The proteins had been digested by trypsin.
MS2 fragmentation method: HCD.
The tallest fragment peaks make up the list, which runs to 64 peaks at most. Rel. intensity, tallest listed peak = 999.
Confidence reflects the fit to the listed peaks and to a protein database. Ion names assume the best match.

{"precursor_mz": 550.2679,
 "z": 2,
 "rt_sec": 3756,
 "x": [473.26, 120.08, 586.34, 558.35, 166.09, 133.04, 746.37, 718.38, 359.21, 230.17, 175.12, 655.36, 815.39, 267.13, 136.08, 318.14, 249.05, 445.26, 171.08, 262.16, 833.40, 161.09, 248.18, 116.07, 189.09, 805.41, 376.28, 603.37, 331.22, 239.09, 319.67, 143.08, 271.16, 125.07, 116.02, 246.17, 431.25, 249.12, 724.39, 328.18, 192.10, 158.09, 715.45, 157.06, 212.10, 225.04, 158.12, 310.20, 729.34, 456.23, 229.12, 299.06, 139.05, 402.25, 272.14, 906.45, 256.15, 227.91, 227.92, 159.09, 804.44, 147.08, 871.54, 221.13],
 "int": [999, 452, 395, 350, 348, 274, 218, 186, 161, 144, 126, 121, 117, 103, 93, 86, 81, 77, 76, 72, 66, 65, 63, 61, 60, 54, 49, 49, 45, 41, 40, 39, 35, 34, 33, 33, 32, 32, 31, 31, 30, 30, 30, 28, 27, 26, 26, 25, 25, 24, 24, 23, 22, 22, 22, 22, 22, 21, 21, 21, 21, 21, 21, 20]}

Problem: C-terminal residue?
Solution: Phenylalanine, written F.

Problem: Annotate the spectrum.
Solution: y1 +F at 166.09; y2 +T at 267.13; b1 +[TMT6plex]-E at 359.21; b2 +N at 473.26; b3 +L at 586.34; b4 +C[Carbamidomethyl] at 746.37; b5 +S at 833.40; y2-H2O at 249.12; b2-NH3 at 456.23; b4-NH3 at 729.34; b5-H2O at 815.39; a1 at 331.22; a2 at 445.26; a3 at 558.35; a4 at 718.38; a5 at 805.41; internal-ST-CO at 161.09; internal-ST-H2O at 171.08; internal-ST at 189.09; F immonium at 120.08; C(cam) immonium at 133.04; cleaved tag at 230.17

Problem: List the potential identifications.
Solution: [TMT6plex]-ENLC[Carbamidomethyl]STF
Certainty: very strong
Also possible: none